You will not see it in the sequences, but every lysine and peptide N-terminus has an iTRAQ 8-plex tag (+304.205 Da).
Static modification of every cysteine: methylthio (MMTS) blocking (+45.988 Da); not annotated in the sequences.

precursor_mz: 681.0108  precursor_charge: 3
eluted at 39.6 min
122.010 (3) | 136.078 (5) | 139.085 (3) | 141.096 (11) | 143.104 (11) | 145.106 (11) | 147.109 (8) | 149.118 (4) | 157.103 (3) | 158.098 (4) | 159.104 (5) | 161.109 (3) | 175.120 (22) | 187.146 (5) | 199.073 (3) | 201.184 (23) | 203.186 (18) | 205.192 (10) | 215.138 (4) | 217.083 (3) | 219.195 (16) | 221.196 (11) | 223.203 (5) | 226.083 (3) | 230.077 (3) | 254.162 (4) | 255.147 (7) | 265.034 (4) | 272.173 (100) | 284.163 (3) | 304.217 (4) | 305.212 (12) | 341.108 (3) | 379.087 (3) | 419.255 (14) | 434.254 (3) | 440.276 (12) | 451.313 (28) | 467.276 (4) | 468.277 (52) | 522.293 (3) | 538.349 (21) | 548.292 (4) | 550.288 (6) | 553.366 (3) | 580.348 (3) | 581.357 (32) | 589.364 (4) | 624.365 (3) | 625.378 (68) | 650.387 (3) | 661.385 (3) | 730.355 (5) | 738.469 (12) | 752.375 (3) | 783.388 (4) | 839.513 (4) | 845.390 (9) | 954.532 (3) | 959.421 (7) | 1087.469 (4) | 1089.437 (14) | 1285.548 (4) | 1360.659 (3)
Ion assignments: y(3) 625.378; b(1) 468.277; b(2) 581.357; y(1) 451.313; y(2) 538.349; a(1) 440.276; whole tag 305.212; y(4) 738.469; b(4) 845.390; b(5) 959.421; b(3) 730.355; imm. Y 136.078; b(6) 1087.469; y(5) 839.513; b(8)-H2O 1285.548; int(TI) 215.138; int(DN) 230.077; y(6) 954.532; a(2) 553.366; int(DT) 217.083
Interpretation: YICDNQDTISSK (prob. 99%)
Formula: C72[13C]14H141N21[15N]2O29S2; Precursor mass error: -0.6 ppm; Share of listed intensity explained: 43%; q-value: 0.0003; Protein match: Albumin (ALB, P02769); Protein positions: 286-297; Species: Bos taurus; Neutral mass: 2040.011 Da; Stretches of unproven order: none

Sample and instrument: The sample was taken from Homo sapiens. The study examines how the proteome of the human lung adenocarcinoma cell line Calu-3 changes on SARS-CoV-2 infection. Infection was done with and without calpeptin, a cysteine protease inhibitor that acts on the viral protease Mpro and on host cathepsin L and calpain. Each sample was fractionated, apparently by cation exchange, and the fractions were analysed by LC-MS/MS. The sample: strain: Calu-3; material: cells. Proteolysis was carried out with trypsin. Source instrument: TripleTOF 5600.